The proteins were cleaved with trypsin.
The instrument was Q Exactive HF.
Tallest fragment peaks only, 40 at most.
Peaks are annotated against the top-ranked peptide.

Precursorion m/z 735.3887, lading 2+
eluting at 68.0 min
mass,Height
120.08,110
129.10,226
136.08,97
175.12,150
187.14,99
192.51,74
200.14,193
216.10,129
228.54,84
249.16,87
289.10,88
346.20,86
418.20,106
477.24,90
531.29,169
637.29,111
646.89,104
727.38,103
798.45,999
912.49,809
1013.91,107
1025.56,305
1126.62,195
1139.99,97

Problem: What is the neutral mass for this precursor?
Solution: In daltons, 1468.763, from (m/z − 1.00728) × 2.

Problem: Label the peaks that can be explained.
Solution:
y(1) 175.12
int(TN) 216.10
y(4) 418.20
y(5) 531.29
y(8) 798.45
y(9) 912.49
y(10) 1025.56
y(11) 1126.62

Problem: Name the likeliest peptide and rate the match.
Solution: {"AGTNTINPAVIEGGR": 0.99}

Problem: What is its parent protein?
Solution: Acetylornithine deacetylase (BATR1942_05470, A0ABM5LW98), residues 253 to 267.

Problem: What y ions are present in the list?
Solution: y1, y4, y5, y8, y9, y10 and y11.